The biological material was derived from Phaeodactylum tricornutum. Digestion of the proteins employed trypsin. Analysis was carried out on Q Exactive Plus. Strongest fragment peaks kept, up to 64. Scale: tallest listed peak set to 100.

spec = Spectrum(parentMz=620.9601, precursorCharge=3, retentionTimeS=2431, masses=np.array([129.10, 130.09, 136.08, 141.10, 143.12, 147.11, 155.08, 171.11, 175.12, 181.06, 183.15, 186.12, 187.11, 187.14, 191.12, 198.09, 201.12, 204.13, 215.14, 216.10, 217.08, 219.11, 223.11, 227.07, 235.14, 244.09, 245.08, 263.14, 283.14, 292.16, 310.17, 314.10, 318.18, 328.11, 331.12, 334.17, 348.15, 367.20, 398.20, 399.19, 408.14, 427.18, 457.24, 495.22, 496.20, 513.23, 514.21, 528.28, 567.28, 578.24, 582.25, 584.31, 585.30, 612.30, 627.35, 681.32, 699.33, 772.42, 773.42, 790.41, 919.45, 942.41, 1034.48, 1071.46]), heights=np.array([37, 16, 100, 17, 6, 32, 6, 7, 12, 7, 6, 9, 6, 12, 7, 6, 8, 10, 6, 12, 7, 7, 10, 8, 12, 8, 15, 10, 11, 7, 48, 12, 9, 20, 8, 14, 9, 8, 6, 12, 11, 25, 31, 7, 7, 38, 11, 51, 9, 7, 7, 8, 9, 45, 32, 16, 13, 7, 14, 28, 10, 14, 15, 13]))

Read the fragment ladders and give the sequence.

Neutral mass 1859.858 Da (precursor m/z 620.9601, 3+).

The y series is read from the C-terminus and starts from water plus a proton (19.018):
y1 147.11: +128.09 = K
y2 310.17: +163.06 = Y
y3 457.24: +147.07 = F
y4 528.28: +71.04 = A
y5 627.35: +99.07 = V
y6 790.41: +163.06 = Y
y7 919.45: +129.04 = E
y8 1034.48: +115.03 = D
Step from the last y ion to MH+: 826.39 = a stretch of undetermined residues

Series: b; read from: N-terminus; start: a proton (1.007):
b1 186.12: +185.11 = K with the terminal +57.02
b3 398.20: +212.08 = maybe D + P; order not shown
b4 513.23: +115.03 = D
b5 612.30: +99.07 = V
b6 699.33: +87.03 = S
b8 942.41: +243.08 = maybe D + Q, or E + N; order not shown
b9 1071.46: +129.05 = E

From b 699.33, y 1034.48 and the neutral mass: 128.06 = Q

Together the steps give [+57.0215]-K(212.08 Da)DVSQDEYVAFYK, with each open stretch written as its mass.

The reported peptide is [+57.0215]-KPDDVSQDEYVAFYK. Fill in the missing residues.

212.08: PD, 212.080 by calculation
Its calculated mass is 1859.858 Da, and the precursor gives 1859.858.

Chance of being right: 85%
Ion assignments:
- 129.10: y1-H2O+
- 130.09: y1-NH3+
- 136.08: immonium Y
- 143.12: internal VA-CO
- 147.11: y1+
- 171.11: internal VA
- 186.12: b1+
- 187.11: internal VS
- 191.12: internal AF-CO
- 198.09: internal SQ-H2O
- 216.10: internal SQ
- 217.08: internal DE-CO
- 219.11: internal AF
- 227.07: internal DE-H2O
- 235.14: internal YV-CO
- 244.09: internal QD
- 245.08: internal DE
- 263.14: internal YV
- 292.16: y2-H2O+
- 310.17: y2+
- 318.18: internal VAF
- 328.11: internal PDD
- 331.12: internal SQD
- 334.17: internal YVA
- 398.20: b3+
- 408.14: internal DEY
- 427.18: internal PDDV
- 457.24: y3+
- 495.22: b4-H2O+
- 496.20: b4-NH3+
- 513.23: b4+
- 514.21: internal PDDVS
- 528.28: y4+
- 584.31: a5+
- 612.30: b5+
- 627.35: y5+
- 681.32: b6-H2O+
- 699.33: b6+
- 790.41: y6+
- 919.45: y7+
- 942.41: b8+
- 1034.48: y8+
- 1071.46: b9+